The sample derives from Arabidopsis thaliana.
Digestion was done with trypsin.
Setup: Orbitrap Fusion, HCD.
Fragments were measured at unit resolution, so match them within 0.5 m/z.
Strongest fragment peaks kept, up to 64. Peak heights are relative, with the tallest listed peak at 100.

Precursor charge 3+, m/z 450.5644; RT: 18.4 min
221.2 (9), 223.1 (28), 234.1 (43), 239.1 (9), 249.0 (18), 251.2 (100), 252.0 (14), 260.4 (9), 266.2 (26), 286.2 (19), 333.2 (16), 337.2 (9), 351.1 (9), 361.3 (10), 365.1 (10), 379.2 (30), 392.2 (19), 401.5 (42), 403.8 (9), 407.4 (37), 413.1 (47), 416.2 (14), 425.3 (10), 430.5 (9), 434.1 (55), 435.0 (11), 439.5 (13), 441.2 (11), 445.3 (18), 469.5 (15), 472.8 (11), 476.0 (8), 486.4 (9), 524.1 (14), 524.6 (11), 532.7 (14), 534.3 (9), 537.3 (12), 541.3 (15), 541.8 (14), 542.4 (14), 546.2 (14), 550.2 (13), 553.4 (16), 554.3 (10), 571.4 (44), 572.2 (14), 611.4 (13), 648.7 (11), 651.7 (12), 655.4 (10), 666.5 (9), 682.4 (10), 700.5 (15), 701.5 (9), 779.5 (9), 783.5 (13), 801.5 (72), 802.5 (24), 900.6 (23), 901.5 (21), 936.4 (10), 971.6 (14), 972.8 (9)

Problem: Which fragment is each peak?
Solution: [(251.2, "b2"), (333.2, "y3"), (379.2, "b3"), (401.5, "y7^2"), (413.1, "y11^3"), (434.1, "y4"), (435.0, "y4 M+1"), (486.4, "y9^2"), (571.4, "y5"), (572.2, "y5 M+1"), (700.5, "y6"), (779.5, "b7"), (801.5, "y7"), (802.5, "y7 M+1"), (900.6, "y8"), (971.6, "y9")]

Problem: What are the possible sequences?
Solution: LHQAVTEHTGEK - 99%